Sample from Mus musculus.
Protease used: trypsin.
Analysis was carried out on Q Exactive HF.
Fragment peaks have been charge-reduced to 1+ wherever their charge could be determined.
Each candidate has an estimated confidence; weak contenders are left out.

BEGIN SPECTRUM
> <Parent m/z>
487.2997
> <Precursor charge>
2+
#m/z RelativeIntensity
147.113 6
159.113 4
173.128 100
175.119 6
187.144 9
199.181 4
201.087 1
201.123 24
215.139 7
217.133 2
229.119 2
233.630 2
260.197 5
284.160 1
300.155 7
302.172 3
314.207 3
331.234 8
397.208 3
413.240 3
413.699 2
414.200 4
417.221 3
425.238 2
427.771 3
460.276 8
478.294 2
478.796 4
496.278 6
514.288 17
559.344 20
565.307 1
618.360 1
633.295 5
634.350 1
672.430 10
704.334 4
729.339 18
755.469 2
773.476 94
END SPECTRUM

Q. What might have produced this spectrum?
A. TVTLVEAIK
Probability correct: 0.99
Next best: n/a

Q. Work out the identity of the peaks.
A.
y1 147.113
a2 173.128
TL-CO internal 187.144
EA internal 201.087
b2 201.123
TL internal 215.139
VE internal 229.119
y2 260.197
b3-H2O 284.160
VEA internal 300.155
b3 302.172
y3-NH3 314.207
y3 331.234
LVEA internal 413.240
y8-H2O^2+ 427.771
y4 460.276
p-H2O^2+ 478.294
y5 559.344
y6 672.430
y7-H2O 755.469
y7 773.476